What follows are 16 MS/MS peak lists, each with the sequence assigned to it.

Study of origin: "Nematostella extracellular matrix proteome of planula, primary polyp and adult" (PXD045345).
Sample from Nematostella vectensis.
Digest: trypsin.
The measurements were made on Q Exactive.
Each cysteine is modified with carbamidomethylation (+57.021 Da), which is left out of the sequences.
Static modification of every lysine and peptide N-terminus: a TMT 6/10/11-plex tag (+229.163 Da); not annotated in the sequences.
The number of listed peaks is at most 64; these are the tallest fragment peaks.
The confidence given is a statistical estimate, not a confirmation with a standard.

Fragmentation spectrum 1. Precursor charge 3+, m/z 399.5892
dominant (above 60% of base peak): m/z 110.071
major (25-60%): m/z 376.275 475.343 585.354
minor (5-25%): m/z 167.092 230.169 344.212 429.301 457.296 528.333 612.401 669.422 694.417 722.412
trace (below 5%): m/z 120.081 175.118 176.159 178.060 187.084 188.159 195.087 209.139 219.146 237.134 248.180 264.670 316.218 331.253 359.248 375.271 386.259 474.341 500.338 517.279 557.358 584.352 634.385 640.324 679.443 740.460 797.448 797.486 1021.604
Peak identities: 110.071 [Imm-H], 167.092 [int GH-CO], 195.087 [int GH], 209.139 [int HV-CO], 230.169 [cleaved tag], 237.134 [int HV], 316.218 [a1+], 344.212 [b1+], 359.248 [y1-NH3+], 376.275 [y1+], 429.301 [a2+], 457.296 [b2+], 475.343 [y2+], 500.338 [a3+], 528.333 [b3+], 557.358 [a4+], 585.354 [b4+], 612.401 [y3+], 669.422 [y4+], 694.417 [a5+], 722.412 [b5+], 740.460 [y5+]
Leading candidate: NIAGHVK
Confidence in the match: firm, 99%
Other candidates: none found
Monoisotopic mass: 1195.7443 Da; Protein: Catalase immune-responsive domain-containing protein (NEMVEDRAFT_v1g103340, A7S3Q8); Residues whose order the peaks leave open: none

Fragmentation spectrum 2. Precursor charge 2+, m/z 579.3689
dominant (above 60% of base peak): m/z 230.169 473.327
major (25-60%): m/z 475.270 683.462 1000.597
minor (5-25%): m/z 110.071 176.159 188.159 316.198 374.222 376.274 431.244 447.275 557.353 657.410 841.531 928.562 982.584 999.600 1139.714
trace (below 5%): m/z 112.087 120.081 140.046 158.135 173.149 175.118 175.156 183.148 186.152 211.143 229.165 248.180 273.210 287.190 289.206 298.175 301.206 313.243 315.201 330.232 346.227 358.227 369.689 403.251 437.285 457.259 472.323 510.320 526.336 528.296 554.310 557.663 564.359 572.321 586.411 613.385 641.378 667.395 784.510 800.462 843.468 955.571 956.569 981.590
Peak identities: 183.148 [int PL-CO], 211.143 [int PL], 230.169 [cleaved tag], 289.206 [a1+], 346.227 [a2+], 374.222 [b2+], 376.274 [y1+], 447.275 [a3+], 457.259 [b3-H2O+], 473.327 [y2+], 475.270 [b3+], 554.310 [b4-H2O+], 572.321 [b4+], 586.411 [y3+], 667.395 [b5-H2O+], 683.462 [y4+], 784.510 [y5+], 841.531 [y6+]
Leading candidate: SGTPLPK
Confidence in the match: firm, 99%
Other candidates: none found
Monoisotopic mass: 1156.7222 Da; Protein: HMG box domain-containing protein (NEMVEDRAFT_v1g185184, A7S3C7); Residues whose order the peaks leave open: none

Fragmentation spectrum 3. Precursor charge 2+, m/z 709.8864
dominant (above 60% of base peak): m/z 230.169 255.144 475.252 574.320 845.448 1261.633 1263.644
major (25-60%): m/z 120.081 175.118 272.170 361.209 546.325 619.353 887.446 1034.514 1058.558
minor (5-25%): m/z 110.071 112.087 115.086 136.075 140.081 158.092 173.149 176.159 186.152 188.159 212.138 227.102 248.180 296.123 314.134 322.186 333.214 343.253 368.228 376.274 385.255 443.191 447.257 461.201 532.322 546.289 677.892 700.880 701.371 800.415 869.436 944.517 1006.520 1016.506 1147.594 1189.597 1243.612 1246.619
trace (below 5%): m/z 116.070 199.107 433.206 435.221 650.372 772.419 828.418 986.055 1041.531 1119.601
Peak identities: 112.087 [Imm-R-NH3], 120.081 [Imm-F], 158.092 [y1-NH3+], 175.118 [y1+], 199.107 [int PE-CO], 227.102 [int PE], 230.169 [cleaved tag], 255.144 [y2-NH3+], 272.170 [y2+], 296.123 [int PES-H2O], 314.134 [int PES], 333.214 [a1+], 361.209 [b1+], 368.228 [y3-NH3+], 385.255 [y3+], 447.257 [a2+], 461.201 [int PESF], 475.252 [b2+], 532.322 [y4+], 546.325 [a3+], 574.320 [b3+], 619.353 [y5+], 700.880 [parent-H2O++], 701.371 [parent-NH3++], 772.419 [a5+], 800.415 [b5+], 828.418 [y7-NH3+], 845.448 [y7+], 869.436 [b6-H2O+], 887.446 [b6+], 944.517 [y8+], 1006.520 [a7+], 1016.506 [b7-H2O+], 1034.514 [b7+], 1041.531 [y9-NH3+], 1058.558 [y9+], 1119.601 [a8+], 1147.594 [b8+]
Leading candidate: MNVPESFLPR
Confidence in the match: firm, 99%
Other candidates: none found
Monoisotopic mass: 1417.7591 Da; Protein: Vitellogenin (NEMVEDRAFT_v1g205229, A7S177); Residues whose order the peaks leave open: P4-E5

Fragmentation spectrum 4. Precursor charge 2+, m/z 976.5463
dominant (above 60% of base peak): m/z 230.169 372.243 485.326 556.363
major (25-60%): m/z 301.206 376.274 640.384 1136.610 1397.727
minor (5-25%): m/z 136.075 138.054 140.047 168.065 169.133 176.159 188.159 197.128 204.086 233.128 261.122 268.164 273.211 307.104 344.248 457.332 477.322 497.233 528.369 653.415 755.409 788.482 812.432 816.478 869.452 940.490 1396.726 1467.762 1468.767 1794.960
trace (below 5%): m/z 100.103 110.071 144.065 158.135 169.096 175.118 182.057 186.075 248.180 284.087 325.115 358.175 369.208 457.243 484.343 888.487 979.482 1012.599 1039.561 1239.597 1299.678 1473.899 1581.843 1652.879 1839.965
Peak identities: 136.075 [Imm-Y], 169.096 [int AP], 169.133 [int PV-CO], 197.128 [int PV], 230.169 [cleaved tag], 233.128 [int PY-CO], 261.122 [int PY], 268.164 [int PVA], 273.211 [a1+], 301.206 [b1+], 344.248 [a2+], 358.175 [int PYP], 372.243 [b2+], 376.274 [y1+], 457.243 [int PYPV], 457.332 [a3+], 477.322 [y2+], 485.326 [b3+], 497.233 [int PVAGGD], 528.369 [a4+], 556.363 [b4+], 640.384 [y3+], 653.415 [b5+], 755.409 [y4+], 788.482 [a6+], 812.432 [y5+], 816.478 [b6+], 869.452 [y6+], 940.490 [y7+], 1012.599 [b8+], 1039.561 [y8+], 1136.610 [y9+], 1299.678 [y10+], 1396.726 [y11+], 1467.762 [y12+]
Leading candidate: AALAPYPVAGGDYTK
Confidence in the match: firm, 99%
Other candidates: none found
Monoisotopic mass: 1951.0821 Da; Protein: Dystroglycan 1 (NEMVEDRAFT_v1g244701, A7SEJ5); Residues whose order the peaks leave open: none

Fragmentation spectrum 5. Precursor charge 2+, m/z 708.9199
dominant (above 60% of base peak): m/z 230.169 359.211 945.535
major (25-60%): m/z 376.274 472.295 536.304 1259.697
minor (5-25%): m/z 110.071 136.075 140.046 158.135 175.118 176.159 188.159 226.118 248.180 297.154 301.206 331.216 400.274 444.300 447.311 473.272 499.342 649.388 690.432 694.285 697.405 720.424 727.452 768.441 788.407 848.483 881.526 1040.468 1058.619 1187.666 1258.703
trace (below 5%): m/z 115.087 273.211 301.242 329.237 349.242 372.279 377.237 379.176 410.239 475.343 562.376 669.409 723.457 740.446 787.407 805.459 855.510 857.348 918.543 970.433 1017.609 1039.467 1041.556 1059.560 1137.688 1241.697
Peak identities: 226.118 [int PQ], 230.169 [cleaved tag], 297.154 [int PQA], 331.216 [a1+], 359.211 [b1+], 376.274 [y1+], 410.239 [int LPQA], 444.300 [a2+], 472.295 [b2+], 473.272 [y6++], 536.304 [y2+], 649.388 [y3+], 669.409 [a4+], 697.405 [b4+], 720.424 [y4+], 740.446 [a5+], 768.441 [b5+], 848.483 [y5+], 881.526 [b6+], 945.535 [y6+], 1041.556 [b7+], 1058.619 [y7+]
Leading candidate: ELPQALCK
Confidence in the match: firm, 99%
Other candidates: none found
Monoisotopic mass: 1415.8212 Da; Protein: Uncharacterized protein (NEMVEDRAFT_v1g177548, A7RGF6); Residues whose order the peaks leave open: none

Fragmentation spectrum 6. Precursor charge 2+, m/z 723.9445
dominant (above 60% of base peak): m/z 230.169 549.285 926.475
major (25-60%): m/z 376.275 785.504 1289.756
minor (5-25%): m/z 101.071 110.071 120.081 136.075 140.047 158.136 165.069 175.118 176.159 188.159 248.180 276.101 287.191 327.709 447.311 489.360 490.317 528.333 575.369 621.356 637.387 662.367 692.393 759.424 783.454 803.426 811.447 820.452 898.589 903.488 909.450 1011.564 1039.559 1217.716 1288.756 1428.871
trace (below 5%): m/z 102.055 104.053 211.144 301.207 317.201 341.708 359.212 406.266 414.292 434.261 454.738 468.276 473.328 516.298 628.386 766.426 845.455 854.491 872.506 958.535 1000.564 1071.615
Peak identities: 101.071 [Imm-Q], 120.081 [Imm-F], 230.169 [cleaved tag], 287.191 [b1+], 376.275 [y1+], 406.266 [a2+], 434.261 [b2+], 447.311 [y2+], 549.285 [b3+], 575.369 [y3+], 662.367 [b4+], 759.424 [b5+], 785.504 [y5+], 854.491 [b6-H2O+], 872.506 [b6+], 898.589 [y6+], 1000.564 [b7+]
Leading candidate: GFDIPIQAK
Confidence in the match: firm, 99%
Other candidates: none found
Monoisotopic mass: 1445.8648 Da; Protein: Uncharacterized protein (NEMVEDRAFT_v1g242283, A7S210); Residues whose order the peaks leave open: none

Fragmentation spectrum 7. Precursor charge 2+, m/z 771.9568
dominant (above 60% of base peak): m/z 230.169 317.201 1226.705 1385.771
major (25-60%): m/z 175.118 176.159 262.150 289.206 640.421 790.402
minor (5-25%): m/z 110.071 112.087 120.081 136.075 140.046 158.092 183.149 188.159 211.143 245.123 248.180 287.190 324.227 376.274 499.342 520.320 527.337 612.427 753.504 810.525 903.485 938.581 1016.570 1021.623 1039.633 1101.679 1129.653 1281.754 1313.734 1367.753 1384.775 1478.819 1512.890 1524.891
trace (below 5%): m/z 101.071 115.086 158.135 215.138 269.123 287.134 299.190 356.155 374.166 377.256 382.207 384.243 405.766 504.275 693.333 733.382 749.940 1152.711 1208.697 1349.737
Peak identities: 101.071 [Imm-Q], 112.087 [Imm-R-NH3], 158.092 [y1-NH3+], 175.118 [y1+], 183.149 [int PI-CO], 211.143 [int PI], 215.138 [int TL], 230.169 [cleaved tag], 245.123 [y2-NH3+], 262.150 [y2+], 269.123 [int GQT-H2O], 287.134 [int GQT], 289.206 [a1+], 317.201 [b1+], 324.227 [int PIL], 374.166 [y3-NH3+], 499.342 [a3+], 504.275 [y4+], 527.337 [b3+], 612.427 [a4+], 640.421 [b4+], 733.382 [y6+], 753.504 [b5+], 790.402 [y7+], 810.525 [b6+], 903.485 [y8+], 938.581 [b7+], 1016.570 [y9+], 1021.623 [b8-H2O+], 1039.633 [b8+], 1129.653 [y10+], 1152.711 [b9+], 1208.697 [y11-H2O+], 1226.705 [y11+], 1281.754 [b10+]
Leading candidate: SPILLGQTLESR
Confidence in the match: firm, 99%
Other candidates: none found
Monoisotopic mass: 1541.8980 Da; Protein: Uncharacterized protein (NEMVEDRAFT_v1g248115, A7SYN4); Residues whose order the peaks leave open: none

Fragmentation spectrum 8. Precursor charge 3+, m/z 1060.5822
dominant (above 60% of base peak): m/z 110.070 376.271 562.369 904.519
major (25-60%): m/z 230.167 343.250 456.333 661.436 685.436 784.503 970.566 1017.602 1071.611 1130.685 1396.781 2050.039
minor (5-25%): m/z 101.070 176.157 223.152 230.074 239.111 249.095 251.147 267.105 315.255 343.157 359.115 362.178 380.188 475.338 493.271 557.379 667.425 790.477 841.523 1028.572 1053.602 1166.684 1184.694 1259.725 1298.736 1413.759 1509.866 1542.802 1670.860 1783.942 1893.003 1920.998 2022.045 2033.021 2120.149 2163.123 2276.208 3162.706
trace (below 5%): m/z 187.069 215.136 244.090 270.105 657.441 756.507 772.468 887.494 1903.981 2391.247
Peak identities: 101.070 [Imm-Q], 110.070 [Imm-H], 187.069 [int GE], 215.136 [int LT], 223.152 [int LH-CO], 230.074 [int ND], 230.167 [cleaved tag], 239.111 [int HE-CO], 244.090 [int NE], 249.095 [int HE-H2O], 251.147 [int LH], 267.105 [int HE], 315.255 [a1+], 343.157 [int LND], 343.250 [b1+], 359.115 [int NDE], 362.178 [int LHE-H2O], 376.271 [y1+], 380.188 [int LHE], 456.333 [b2+], 475.338 [y2+], 493.271 [int LHEL], 557.379 [b3+], 562.369 [y3+], 657.441 [a4+], 661.436 [y4+], 667.425 [b4-H2O+], 685.436 [b4+], 756.507 [a5+], 772.468 [y5-H2O+], 784.503 [b5+], 790.477 [y5+], 841.523 [b6+], 887.494 [y6-NH3+], 904.519 [y6+], 970.566 [b7+], 1017.602 [y7+], 1053.602 [b8-H2O+], 1071.611 [b8+], 1130.685 [y8+], 1166.684 [b9-H2O+], 1184.694 [b9+], 1259.725 [y9+], 1298.736 [b10+], 1396.781 [y10+], 1413.759 [b11+], 1509.866 [y11+], 1542.802 [b12+], 1670.860 [b13+], 1783.942 [b14+], 1893.003 [a15+], 1903.981 [b15-NH3+], 1920.998 [b15+], 2022.045 [a16+], 2033.021 [b16-NH3+], 2050.039 [b16+], 2163.123 [b17+], 2276.208 [b18+]
Leading candidate: LLTQVGETLNDEQLHELINEVSVK
Confidence in the match: firm, 99%
Other candidates: none found
Monoisotopic mass: 3178.7491 Da; Protein: Glycerol-3-phosphate dehydrogenase (NEMVEDRAFT_v1g246617, A7SPN7); Residues whose order the peaks leave open: none

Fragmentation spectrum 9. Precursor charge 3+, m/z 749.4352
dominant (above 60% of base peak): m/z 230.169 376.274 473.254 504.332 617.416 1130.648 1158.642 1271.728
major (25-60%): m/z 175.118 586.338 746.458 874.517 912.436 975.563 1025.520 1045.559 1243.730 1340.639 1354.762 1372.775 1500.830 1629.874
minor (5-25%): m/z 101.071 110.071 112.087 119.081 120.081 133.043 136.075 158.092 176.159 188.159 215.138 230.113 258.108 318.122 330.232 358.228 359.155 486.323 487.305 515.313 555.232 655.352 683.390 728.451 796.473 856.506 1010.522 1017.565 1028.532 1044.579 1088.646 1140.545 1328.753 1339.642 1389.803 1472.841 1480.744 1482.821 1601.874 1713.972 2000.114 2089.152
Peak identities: 101.071 [Imm-Q], 112.087 [Imm-R-NH3], 120.081 [Imm-F], 215.138 [int LT], 230.113 [int TQ], 230.169 [cleaved tag], 258.108 [int QE], 359.155 [int TQE], 376.274 [y1+], 486.323 [y2-H2O+], 487.305 [y2-NH3+], 504.332 [y2+], 515.313 [b2+], 617.416 [y3+], 728.451 [y4-H2O+], 746.458 [y4+], 856.506 [y5-H2O+], 874.517 [y5+], 975.563 [y6+], 1017.565 [a8+], 1028.532 [b8-NH3+], 1045.559 [b8+], 1088.646 [y7+], 1130.648 [a9+], 1158.642 [b9+], 1243.730 [a10+], 1271.728 [b10+], 1354.762 [b11-H2O+], 1372.775 [b11+], 1472.841 [a12+], 1482.821 [b12-H2O+], 1500.830 [b12+], 1601.874 [a13+], 1629.874 [b13+], 1713.972 [y14-H2O+]
Leading candidate: ERPFAGTGLLTQELQK
Confidence in the match: firm, 99%
Other candidates: none found
Monoisotopic mass: 2245.2836 Da; Protein: Exocyst complex component 5 (NEMVEDRAFT_v1g246570, A7SPG2); Residues whose order the peaks leave open: E1-R2, P3-G8

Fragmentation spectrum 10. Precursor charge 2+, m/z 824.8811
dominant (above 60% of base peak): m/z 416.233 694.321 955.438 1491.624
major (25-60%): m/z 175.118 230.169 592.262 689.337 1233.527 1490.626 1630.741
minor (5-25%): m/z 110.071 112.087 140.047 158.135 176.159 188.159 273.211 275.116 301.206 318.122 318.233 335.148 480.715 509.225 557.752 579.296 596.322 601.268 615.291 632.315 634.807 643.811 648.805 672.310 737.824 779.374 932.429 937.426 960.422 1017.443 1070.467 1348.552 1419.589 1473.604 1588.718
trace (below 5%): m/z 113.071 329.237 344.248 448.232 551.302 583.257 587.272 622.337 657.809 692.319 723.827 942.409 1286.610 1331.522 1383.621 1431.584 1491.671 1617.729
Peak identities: 110.071 [Imm-H], 112.087 [Imm-R-NH3], 175.118 [y1+], 230.169 [cleaved tag], 273.211 [a1+], 301.206 [b1+], 318.122 [y2-NH3+], 335.148 [y2+], 416.233 [b2+], 448.232 [y3+], 480.715 [b6++], 509.225 [b7++], 551.302 [a3+], 557.752 [b8++], 579.296 [b3+], 592.262 [b9-H2O++], 601.268 [b9++], 615.291 [y5-NH3+], 632.315 [y5+], 648.805 [b10-H2O++], 657.809 [b10++], 672.310 [y6-NH3+], 689.337 [y6+], 694.321 [b4+], 737.824 [b11++], 932.429 [a6+], 937.426 [y8-H2O+], 942.409 [b6-H2O+], 955.438 [y8+], 960.422 [b6+], 1017.443 [b7+], 1070.467 [y9+], 1233.527 [y10+], 1331.522 [y11-NH3+], 1348.552 [y11+]
Leading candidate: ADYDEHGPSICR
Confidence in the match: firm, 99%
Other candidates: none found
Monoisotopic mass: 1647.7514 Da; Protein: Actin-related protein 3 (NEMVEDRAFT_v1g165941, A7S3B3); Residues whose order the peaks leave open: E5-H6

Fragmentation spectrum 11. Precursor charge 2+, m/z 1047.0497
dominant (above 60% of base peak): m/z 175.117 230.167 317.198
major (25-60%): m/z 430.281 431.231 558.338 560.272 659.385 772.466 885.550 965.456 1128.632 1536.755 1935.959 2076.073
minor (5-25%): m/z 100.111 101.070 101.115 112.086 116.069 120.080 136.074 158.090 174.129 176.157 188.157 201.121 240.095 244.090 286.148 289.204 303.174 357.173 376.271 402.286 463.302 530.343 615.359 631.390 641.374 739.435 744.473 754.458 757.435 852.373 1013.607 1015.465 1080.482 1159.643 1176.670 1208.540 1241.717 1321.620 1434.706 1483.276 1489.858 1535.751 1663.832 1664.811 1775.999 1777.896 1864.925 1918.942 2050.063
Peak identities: 101.070 [Imm-Q], 112.086 [Imm-R-NH3], 136.074 [Imm-Y], 158.090 [y1-NH3+], 175.117 [y1+], 230.167 [cleaved tag], 244.090 [int QD], 286.148 [y2-NH3+], 289.204 [a1+], 303.174 [y2+], 317.198 [b1+], 357.173 [int LQD], 402.286 [a2+], 430.281 [b2+], 431.231 [y3+], 530.343 [a3+], 558.338 [b3+], 560.272 [y4+], 631.390 [a4+], 641.374 [b4-H2O+], 659.385 [b4+], 744.473 [a5+], 754.458 [b5-H2O+], 772.466 [b5+], 852.373 [y6+], 885.550 [b6+], 965.456 [y7+], 1013.607 [b7+], 1080.482 [y8+], 1128.632 [b8+], 1208.540 [y9+], 1241.717 [b9+], 1321.620 [y10+], 1434.706 [y11+], 1535.751 [y12+], 1536.755 [y12+ 13C]
Leading candidate: SLQTLLQDIYEEQQR
Confidence in the match: firm, 99%
Other candidates: none found
Monoisotopic mass: 2092.1003 Da; Protein: Major facilitator superfamily (MFS) profile domain-containing protein (NEMVEDRAFT_v1g172071, A7SM88); Residues whose order the peaks leave open: Y10-E11

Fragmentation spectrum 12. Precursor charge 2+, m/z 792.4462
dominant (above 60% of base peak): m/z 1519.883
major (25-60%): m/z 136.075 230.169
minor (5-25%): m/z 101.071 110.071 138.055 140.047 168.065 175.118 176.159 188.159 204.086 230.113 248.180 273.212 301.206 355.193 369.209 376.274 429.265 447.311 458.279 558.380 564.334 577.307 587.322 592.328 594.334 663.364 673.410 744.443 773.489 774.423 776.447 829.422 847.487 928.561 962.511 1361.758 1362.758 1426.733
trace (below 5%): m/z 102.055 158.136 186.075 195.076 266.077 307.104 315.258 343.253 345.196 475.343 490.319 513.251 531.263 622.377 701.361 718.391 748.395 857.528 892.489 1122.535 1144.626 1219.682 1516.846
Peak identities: 101.071 [Imm-Q], 136.075 [Imm-Y], 230.169 [cleaved tag], 273.212 [a1+], 301.206 [b1+], 376.274 [y1+], 429.265 [b2+], 475.343 [y2+], 558.380 [y3-CH4SO+], 564.334 [a3+], 592.328 [b3+], 622.377 [y3+], 663.364 [b4+], 673.410 [y4-CH4SO+], 744.443 [y5-CH4SO+], 776.447 [b5+], 847.487 [b6+], 857.528 [y6-CH4SO+], 928.561 [y7-CH4SO+], 962.511 [b7+], 1219.682 [y9-CH4SO+]
Leading candidate: AQYAIADM(+15.99)VK
Confidence in the match: firm, 99%
Other candidates: none found
Monoisotopic mass: 1582.8795 Da; Residues whose order the peaks leave open: none

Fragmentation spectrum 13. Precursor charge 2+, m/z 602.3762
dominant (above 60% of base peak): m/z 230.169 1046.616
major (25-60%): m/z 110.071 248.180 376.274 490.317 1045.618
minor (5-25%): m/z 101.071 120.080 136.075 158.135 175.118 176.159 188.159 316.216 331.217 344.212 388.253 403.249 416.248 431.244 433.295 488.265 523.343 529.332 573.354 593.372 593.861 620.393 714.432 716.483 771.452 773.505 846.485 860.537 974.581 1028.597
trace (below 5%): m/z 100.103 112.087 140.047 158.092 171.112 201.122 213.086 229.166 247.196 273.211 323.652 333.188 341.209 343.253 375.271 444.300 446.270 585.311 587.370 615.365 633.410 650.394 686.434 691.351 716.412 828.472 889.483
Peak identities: 230.169 [cleaved tag], 316.216 [a1+], 344.212 [b1+], 376.274 [y1+], 403.249 [a2+], 431.244 [b2+], 433.295 [y2+], 488.265 [b3+], 490.317 [y3+], 593.372 [parent-H2O++], 593.861 [parent-NH3++], 686.434 [a5+], 714.432 [b5+], 716.483 [y5+], 771.452 [b6+], 773.505 [y6+], 828.472 [b7+], 860.537 [y7+]
Leading candidate: NSGILGGK
Confidence in the match: good, 95%
Other candidates: none found
Monoisotopic mass: 1202.7389 Da; Protein: EF-hand domain-containing family member C2 (NEMVEDRAFT_v1g193638, A7SUE4); Residues whose order the peaks leave open: none

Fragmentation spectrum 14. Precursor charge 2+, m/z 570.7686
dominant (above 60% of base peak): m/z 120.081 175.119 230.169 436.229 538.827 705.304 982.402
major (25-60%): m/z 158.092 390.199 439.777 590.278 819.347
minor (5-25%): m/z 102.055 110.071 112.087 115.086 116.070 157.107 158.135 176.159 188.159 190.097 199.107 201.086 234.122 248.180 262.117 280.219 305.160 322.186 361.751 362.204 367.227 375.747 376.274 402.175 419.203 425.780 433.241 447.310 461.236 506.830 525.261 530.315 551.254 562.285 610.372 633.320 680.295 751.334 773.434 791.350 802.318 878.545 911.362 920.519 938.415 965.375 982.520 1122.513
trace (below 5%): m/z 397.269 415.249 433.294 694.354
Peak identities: 102.055 [Imm-E], 112.087 [Imm-R-NH3], 120.081 [Imm-F], 157.107 [y1-H2O+], 158.092 [y1-NH3+], 175.119 [y1+], 201.086 [int AE], 230.169 [cleaved tag], 234.122 [int NF-CO], 262.117 [int NF], 305.160 [y2-NH3+], 322.186 [y2+], 362.204 [a1+], 390.199 [b1+], 419.203 [y3-NH3+], 433.241 [a2+], 436.229 [y3+], 461.236 [b2+], 551.254 [y4+], 562.285 [a3+], 590.278 [b3+], 680.295 [y5+], 705.304 [b4+], 751.334 [y6+], 791.350 [a5+], 802.318 [b5-NH3+], 819.347 [b5+]
Leading candidate: CAEDNFR
Confidence in the match: firm, 99%
Other candidates: none found
Monoisotopic mass: 1139.5232 Da; Protein: Calponin-homology (CH) domain-containing protein (NEMVEDRAFT_v1g240553, A7RTE6); Residues whose order the peaks leave open: none

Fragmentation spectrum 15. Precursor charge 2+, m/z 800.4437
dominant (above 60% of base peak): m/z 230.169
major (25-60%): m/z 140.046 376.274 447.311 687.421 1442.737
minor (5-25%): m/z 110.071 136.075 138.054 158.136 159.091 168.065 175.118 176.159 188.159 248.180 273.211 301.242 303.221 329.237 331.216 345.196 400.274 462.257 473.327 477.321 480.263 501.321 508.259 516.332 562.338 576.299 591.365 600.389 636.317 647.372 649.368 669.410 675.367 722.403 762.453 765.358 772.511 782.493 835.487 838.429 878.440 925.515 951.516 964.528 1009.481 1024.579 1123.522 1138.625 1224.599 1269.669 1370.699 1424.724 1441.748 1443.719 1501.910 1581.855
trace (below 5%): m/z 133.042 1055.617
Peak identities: 136.075 [Imm-Y], 230.169 [cleaved tag], 303.221 [a1+], 331.216 [b1+], 376.274 [y1+], 462.257 [b2+], 562.338 [y3+], 576.299 [b3+], 647.372 [a4+], 649.368 [y4+], 675.367 [b4+], 762.453 [y5+], 838.429 [b5+], 925.515 [y6+], 951.516 [b6+], 1024.579 [y7+], 1138.625 [y8+], 1224.599 [b9+], 1269.669 [y9+]
Leading candidate: TMNVYLSGEK
Confidence in the match: firm, 99%
Other candidates: none found
Monoisotopic mass: 1598.8744 Da; Protein: HEAT repeat-containing protein 6 (NEMVEDRAFT_v1g104656, A7S4Q3); Residues whose order the peaks leave open: G8-E9

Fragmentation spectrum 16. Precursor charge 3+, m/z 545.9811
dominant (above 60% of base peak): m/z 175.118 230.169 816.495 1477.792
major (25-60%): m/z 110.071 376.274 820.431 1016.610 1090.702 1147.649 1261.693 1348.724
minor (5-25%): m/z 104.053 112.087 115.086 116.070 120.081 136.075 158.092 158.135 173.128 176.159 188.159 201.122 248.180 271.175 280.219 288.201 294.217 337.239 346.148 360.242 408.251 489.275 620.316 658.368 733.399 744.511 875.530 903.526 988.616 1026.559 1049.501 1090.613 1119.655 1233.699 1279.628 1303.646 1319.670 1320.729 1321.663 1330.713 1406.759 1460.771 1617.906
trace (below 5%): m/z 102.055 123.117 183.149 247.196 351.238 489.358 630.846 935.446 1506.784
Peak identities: 104.053 [Imm-M], 112.087 [Imm-R-NH3], 158.092 [y1-NH3+], 173.128 [int SL-CO], 175.118 [y1+], 201.122 [int SL], 230.169 [cleaved tag], 271.175 [y2-NH3+], 288.201 [y2+], 294.217 [b1++], 351.238 [b2++], 489.275 [y4+], 620.316 [y5+], 733.399 [y6+], 816.495 [b3+], 820.431 [y7+], 875.530 [a4+], 903.526 [b4+], 988.616 [a5+], 1016.610 [b5+], 1049.501 [y9+], 1119.655 [a6+], 1147.649 [b6+], 1233.699 [a7+], 1261.693 [b7+], 1320.729 [a8+], 1330.713 [b8-H2O+], 1348.724 [b8+]
Leading candidate: KNDSLMNSIR
Confidence in the match: firm, 99%
Other candidates: none found
Monoisotopic mass: 1634.9180 Da; Protein: Uncharacterized protein (NEMVEDRAFT_v1g238986, A7RKU1); Residues whose order the peaks leave open: none